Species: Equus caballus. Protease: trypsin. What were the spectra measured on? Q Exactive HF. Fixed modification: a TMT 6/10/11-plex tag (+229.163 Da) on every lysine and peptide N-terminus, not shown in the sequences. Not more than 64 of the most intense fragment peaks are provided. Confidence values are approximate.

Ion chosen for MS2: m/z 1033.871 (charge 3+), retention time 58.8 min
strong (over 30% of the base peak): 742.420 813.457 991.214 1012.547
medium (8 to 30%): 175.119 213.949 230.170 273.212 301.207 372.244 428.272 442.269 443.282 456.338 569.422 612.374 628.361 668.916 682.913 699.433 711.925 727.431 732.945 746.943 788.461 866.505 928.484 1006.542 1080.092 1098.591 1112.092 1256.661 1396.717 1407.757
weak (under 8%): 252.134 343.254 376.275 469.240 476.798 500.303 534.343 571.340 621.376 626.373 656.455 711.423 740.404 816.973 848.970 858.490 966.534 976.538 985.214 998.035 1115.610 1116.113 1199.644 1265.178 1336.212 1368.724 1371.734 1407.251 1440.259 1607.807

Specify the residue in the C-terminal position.
Arginine (R)

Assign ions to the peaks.
- y1, 175.119
- cleaved tag, 230.170
- a1, 273.212
- b1, 301.207
- b2, 372.244
- b8++, 442.269
- b3, 443.282
- int. PASAAA, 469.240
- b4, 500.303
- b5, 571.340
- b12++, 626.373
- b6, 628.361
- b13++, 682.913
- a7, 699.433
- b14++, 711.423
- b14++ isotope, 711.925
- b7, 727.431
- y8, 742.420
- b15++, 746.943
- y9, 813.457
- b17++, 848.970
- b8-NH3, 866.505
- y10, 928.484
- parent-CH4SO+++, 1012.547
- y12, 1098.591
- y13, 1199.644
- y14, 1256.661
- y16-CH4SO, 1396.717

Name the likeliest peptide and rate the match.
AAAGAGVRPATVLGAM(+15.99)GM(+15.99)GTGLDAPASAAAVR
Confidence: firm, 99%
Competing matches: none

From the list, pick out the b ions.
b1, b2, b3, b4, b5, b6, b7, b8, b12, b13, b14, b15 and b17.

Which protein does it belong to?
NADP-dependent oxidoreductase domain-containing protein (A0A5F5PU71), residues 10 to 41.

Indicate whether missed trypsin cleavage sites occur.
Missed cleavages: none.